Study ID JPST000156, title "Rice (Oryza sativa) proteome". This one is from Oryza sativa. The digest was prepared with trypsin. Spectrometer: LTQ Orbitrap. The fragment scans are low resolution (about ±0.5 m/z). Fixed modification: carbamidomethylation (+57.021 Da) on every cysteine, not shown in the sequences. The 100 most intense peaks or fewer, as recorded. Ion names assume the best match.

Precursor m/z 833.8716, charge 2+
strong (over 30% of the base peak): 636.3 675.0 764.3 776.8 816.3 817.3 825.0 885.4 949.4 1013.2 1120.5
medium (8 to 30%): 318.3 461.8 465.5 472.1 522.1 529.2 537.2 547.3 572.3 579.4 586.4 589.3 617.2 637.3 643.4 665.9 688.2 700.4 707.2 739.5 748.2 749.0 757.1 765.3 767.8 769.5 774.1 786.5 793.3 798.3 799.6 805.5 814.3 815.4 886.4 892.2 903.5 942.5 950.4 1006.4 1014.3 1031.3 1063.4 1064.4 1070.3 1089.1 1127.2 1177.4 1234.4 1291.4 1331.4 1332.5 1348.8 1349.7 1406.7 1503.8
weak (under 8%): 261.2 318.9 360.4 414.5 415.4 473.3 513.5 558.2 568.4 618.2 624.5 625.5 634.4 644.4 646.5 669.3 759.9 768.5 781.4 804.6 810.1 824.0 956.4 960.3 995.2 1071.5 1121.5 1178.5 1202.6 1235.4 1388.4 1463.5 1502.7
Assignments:
261.2 → y3 +GGK
522.1 → y6 +GFG
579.4 → y7 +G
636.3 → y8 +G
707.2 → y9 +A
764.3 → y10 +G
892.2 → y12 +GA
949.4 → y13 +G
1006.4 → y14 +G
1063.4 → y15 +G
1120.5 → y16 +G
1177.4 → y17 +G
589.3 → y17^2
1234.4 → y18 +G
1291.4 → y19 +G
675.0 → y20^2 +G
748.2 → y21^2 +F
776.8 → y22^2 +G
805.5 → y23^2 +G
547.3 → b8
960.3 → b15
1031.3 → b16 +A
1202.6 → b19 +GGG
1406.7 → b21 +FG
1463.5 → b22 +G
472.1 → b7-H2O
529.2 → b8-H2O
814.3 → b13-H2O
1070.3 → b17-H2O
1502.7 → b23-H2O
825.0 → precursor-H2O^2
637.3 → y8 13C
765.3 → y10 13C
950.4 → y13 13C
1064.4 → y15 13C
1071.5 → b17-H2O 13C
1121.5 → y16 13C
1178.5 → y17 13C
1235.4 → y18 13C
Peptide: GGGFGGGGGGGGGAGAGGGFGGGK
P(correct): 0.99
Also possible: none close
Formula: C68H99N25O25
Mass error: +2.6 ppm
Backbone bonds with an ion: 20 of 23
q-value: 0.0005
Order not shown by the fragments: G13-A14, F20-G21, G23-K24